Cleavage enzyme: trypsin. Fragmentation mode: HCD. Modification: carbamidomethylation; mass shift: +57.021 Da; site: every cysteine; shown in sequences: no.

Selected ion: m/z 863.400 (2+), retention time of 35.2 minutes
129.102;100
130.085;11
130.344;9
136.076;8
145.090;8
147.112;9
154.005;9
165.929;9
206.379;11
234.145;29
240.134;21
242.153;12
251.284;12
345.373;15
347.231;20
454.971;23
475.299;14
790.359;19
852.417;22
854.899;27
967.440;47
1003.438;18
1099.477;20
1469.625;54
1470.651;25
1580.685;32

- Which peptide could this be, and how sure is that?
  1. KQQ[Deamidated]ELMDENFDLSK, probability 0.85
2. KQ[Deamidated]QELMDENFDLSK, probability 0.15
These differ only in where the modification sits.

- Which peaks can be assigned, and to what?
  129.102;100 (y1-H2O)
130.085;11 (y1-NH3)
130.344;9 (unassigned)
136.076;8 (unassigned)
145.090;8 (unassigned)
147.112;9 (y1)
154.005;9 (unassigned)
165.929;9 (unassigned)
206.379;11 (unassigned)
234.145;29 (y2)
240.134;21 (b2-NH3)
242.153;12 (unassigned)
251.284;12 (unassigned)
345.373;15 (unassigned)
347.231;20 (y3)
454.971;23 (unassigned)
475.299;14 (unassigned)
790.359;19 (b13^2)
852.417;22 (y7)
854.899;27 (parent-NH3^2)
967.440;47 (y8)
1003.438;18 (b8)
1099.477;20 (b9-H2O)
1469.625;54 (y12)
1470.651;25 (unassigned)
1580.685;32 (y13-NH3)

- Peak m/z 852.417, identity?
  The peak at m/z 852.417 comes from y7, that is, the last 7 residues (ENFDLSK), charge 1+.

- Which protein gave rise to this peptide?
  Calcium-binding and coiled-coil domain-containing protein 2 (CALCOCO2, Q13137), residues 299 to 312.

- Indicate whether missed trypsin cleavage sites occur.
  1, after K1.

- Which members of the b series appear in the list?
  b8 and b13.